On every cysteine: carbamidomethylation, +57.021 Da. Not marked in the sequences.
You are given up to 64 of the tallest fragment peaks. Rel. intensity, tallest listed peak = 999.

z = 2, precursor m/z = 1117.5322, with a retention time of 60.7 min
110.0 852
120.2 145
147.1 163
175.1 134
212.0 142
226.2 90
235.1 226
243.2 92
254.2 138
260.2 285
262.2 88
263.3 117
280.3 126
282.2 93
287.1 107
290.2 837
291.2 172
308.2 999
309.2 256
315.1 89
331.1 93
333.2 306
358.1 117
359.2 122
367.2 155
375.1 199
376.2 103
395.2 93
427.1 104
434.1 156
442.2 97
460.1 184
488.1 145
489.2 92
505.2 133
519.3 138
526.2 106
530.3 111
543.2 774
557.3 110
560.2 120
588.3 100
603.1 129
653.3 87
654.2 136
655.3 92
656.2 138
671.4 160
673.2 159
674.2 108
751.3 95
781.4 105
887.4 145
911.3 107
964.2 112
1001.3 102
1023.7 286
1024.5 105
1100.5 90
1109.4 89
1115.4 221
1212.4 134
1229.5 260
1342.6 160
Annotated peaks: -
Best hit: no reliable match
Observed mass: 2233.050 Da

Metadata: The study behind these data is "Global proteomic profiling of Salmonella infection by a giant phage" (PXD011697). organism=Salmonella phage SPN3US. Sample details: material: cells; medium: M9CA medium with glucose. The protease used was trypsin. Acquisition was done on Orbitrap Fusion Lumos. Fragment m/z values are accurate only to about 0.5.